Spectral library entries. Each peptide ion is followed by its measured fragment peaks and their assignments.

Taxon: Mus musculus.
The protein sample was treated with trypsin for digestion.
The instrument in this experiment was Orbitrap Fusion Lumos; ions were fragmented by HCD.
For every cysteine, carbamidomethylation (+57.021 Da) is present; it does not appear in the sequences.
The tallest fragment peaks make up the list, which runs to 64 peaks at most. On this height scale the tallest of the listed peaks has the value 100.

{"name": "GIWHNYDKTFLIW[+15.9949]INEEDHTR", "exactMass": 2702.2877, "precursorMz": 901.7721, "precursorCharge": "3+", "peaks": [[159.092, 31, "immonium W"], [175.086, 10], [175.119, 12, "y1"], [244.128, 8, "int(DK)"], [252.107, 9, "int(HN)"], [270.160, 11], [288.169, 12], [413.225, 56, "y3"], [494.250, 13, "b4"], [528.253, 12, "y4"], [549.258, 11, "b9-H2O²⁺"], [564.290, 7], [599.271, 18, "y9-H2O²⁺"], [608.291, 14, "b5"], [608.784, 11], [617.803, 10], [631.805, 7, "b10²⁺"], [657.298, 18, "y5"], [674.344, 14], [688.345, 9, "b11²⁺"], [688.845, 13, "b11²⁺ M+1"], [730.884, 10], [731.383, 11], [768.339, 9, "y6-H2O"], [771.365, 15, "b6"], [772.355, 7], [786.343, 21, "y6"], [843.400, 10], [845.927, 9, "b13²⁺"], [846.425, 12, "b13²⁺ M+1"], [883.363, 18, "y7-NH3"], [886.383, 23, "b7"], [942.459, 16], [966.954, 10], [996.462, 11, "b8-H2O"], [1013.459, 87, "y8"], [1079.524, 17, "b17-H2O²⁺"], [1174.560, 10], [1197.536, 27, "y9-H2O"], [1215.540, 100, "y9"], [1312.627, 10], [1328.617, 39, "y10"], [1375.675, 15, "b11"], [1376.658, 13], [1441.706, 16, "y11"], [1488.764, 15, "b12"], [1489.743, 16], [1588.789, 12, "y12"]]}
Assignment confidence: very likely, 90%

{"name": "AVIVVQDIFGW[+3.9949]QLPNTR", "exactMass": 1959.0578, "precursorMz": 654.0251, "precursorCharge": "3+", "peaks": [[163.111, 13], [171.112, 18, "b2"], [185.164, 9, "int(VI-CO)"], [186.123, 9], [213.159, 9, "int(VI)"], [228.134, 9, "int(VQ)"], [244.134, 7, "y4²⁺"], [284.196, 31, "b3"], [343.159, 13, "int(VQD)"], [383.266, 20, "b4"], [390.207, 10, "y3"], [395.171, 7, "int(FGW[+3.9949])"], [412.217, 9], [442.228, 9, "int(VVQD)"], [482.332, 9, "b5"], [487.261, 100, "y4"], [487.353, 4], [487.381, 4], [489.756, 8], [506.270, 7], [555.308, 9], [589.792, 10], [598.310, 8], [600.347, 43, "y5"], [636.310, 6], [645.309, 9], [711.375, 7, "y6-NH3"], [725.415, 10, "b7"], [728.406, 33, "y6"], [808.393, 6], [826.405, 9], [856.499, 25], [898.960, 16], [918.483, 14, "y7"], [975.497, 38, "y8"], [1122.571, 41, "y9"], [1178.560, 8], [1350.683, 12, "y11"]]}
Assignment confidence: very likely, 90%

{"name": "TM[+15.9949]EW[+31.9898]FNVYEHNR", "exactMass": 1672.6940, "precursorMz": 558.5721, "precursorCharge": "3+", "peaks": [[150.054, 6], [151.062, 9], [157.096, 8], [167.081, 7], [174.054, 6], [175.118, 9, "y1"], [185.092, 9, "b2-CH4SO"], [205.063, 3], [213.613, 6, "y3²⁺"], [214.053, 16], [231.079, 3, "b2-H2O"], [249.091, 16, "b2"], [262.118, 7, "int(FN)"], [277.083, 3, "int(M[+15.9949]E)"], [289.160, 13, "y2"], [302.113, 4], [330.108, 7, "int(EW[+31.9898]-H2O)"], [348.120, 7, "int(EW[+31.9898])"], [359.668, 12, "y5²⁺"], [378.133, 3, "b3"], [402.715, 4], [406.649, 4], [409.198, 8, "y6²⁺"], [426.220, 36, "y3"], [466.223, 5, "y7²⁺"], [480.191, 3, "int(W[+31.9898]FN)"], [524.891, 3, "y11³⁺"], [531.241, 6, "y8-NH3²⁺"], [531.563, 4], [537.241, 17, "p-CH4SO³⁺"], [539.757, 8, "y8²⁺"], [555.265, 59, "y4"], [596.203, 12, "b4"], [609.230, 4, "int(EW[+31.9898]FN)"], [631.286, 3], [640.275, 7, "y9-NH3²⁺"], [648.792, 7, "y9²⁺"], [690.296, 5], [690.808, 3], [695.795, 4], [700.317, 5, "y5-H2O"], [701.300, 6, "y5-NH3"], [704.307, 8, "y10-H2O²⁺"], [704.805, 11, "y10-NH3²⁺"], [713.316, 26, "y10²⁺"], [718.180, 4], [718.328, 100, "y5"], [728.313, 12], [743.272, 7, "b5"], [754.827, 6, "y11-CH4SO²⁺"], [757.316, 4], [786.829, 7, "y11²⁺"], [793.317, 6, "b6-CH4SO"], [804.424, 8], [817.397, 22, "y6"], [827.375, 4], [839.308, 4, "b6-H2O"], [840.296, 3, "b6-NH3"], [857.313, 10, "b6"], [874.371, 3], [892.378, 4, "b7-CH4SO"], [931.434, 18, "y7"], [956.384, 5, "b7"], [1078.500, 11, "y8"]]}
Assignment confidence: very likely, 90%